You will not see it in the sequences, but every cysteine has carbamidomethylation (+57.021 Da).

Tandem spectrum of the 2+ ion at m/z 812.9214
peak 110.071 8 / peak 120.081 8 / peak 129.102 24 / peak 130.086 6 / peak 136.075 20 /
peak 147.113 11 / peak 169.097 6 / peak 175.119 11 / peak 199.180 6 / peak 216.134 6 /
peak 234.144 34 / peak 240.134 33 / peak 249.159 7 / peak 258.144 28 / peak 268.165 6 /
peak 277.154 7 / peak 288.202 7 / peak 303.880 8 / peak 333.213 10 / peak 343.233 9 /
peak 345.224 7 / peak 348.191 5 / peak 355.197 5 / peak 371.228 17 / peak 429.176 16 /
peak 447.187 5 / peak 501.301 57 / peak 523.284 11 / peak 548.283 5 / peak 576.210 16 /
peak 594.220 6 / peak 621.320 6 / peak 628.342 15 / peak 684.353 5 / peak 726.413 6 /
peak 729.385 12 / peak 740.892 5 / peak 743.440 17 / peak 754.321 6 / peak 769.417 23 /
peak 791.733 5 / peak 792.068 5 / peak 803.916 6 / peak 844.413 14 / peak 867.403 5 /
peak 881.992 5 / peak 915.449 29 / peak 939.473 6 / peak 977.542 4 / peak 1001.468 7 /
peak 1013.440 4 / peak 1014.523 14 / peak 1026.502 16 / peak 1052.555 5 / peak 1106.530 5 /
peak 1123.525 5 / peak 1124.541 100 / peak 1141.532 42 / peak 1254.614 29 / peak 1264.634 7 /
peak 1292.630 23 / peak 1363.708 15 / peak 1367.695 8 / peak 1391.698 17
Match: GSLLIDSSTIDPAVSK, carrying a sodium ion in place of a proton (+21.982 Da) at an undetermined site
Confidence: good, 90%
Next best: none found
Protein match: 3-hydroxyisobutyrate dehydrogenase, mitochondrial (HIBADH, P31937) | Location: 126-141
Assignments: 147.113 (y1); 234.144 (y2); 333.213 (y3); 501.301 (y5); 939.473 (y9); 1026.502 (y10); 1141.532 (y11); 1254.614 (y12); 1367.695 (y13); 684.353 (y13^2); 740.892 (y14^2); 258.144 (b3); 371.228 (b4); 1124.541 (b11); 1292.630 (b13); 1391.698 (b14); 129.102 (y1-H2O); 130.086 (y1-NH3); 216.134 (y2-H2O); 1123.525 (y11-H2O); 240.134 (b3-H2O); 1106.530 (b11-H2O); 343.233 (a4); 1264.634 (a13); 1363.708 (a14); 803.916 (precursor-H2O^2); 169.097 (internal PA); 268.165 (internal PAV); 355.197 (internal PAVS)

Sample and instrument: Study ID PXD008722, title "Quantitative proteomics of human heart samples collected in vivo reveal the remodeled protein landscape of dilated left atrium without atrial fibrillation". The sample was sourced from Homo sapiens. Experimental condition: material: right atrium biopsy; clinical group: mitral valve regurgitation; fraction: 12. The protease here was trypsin. Measured on Q Exactive (HCD).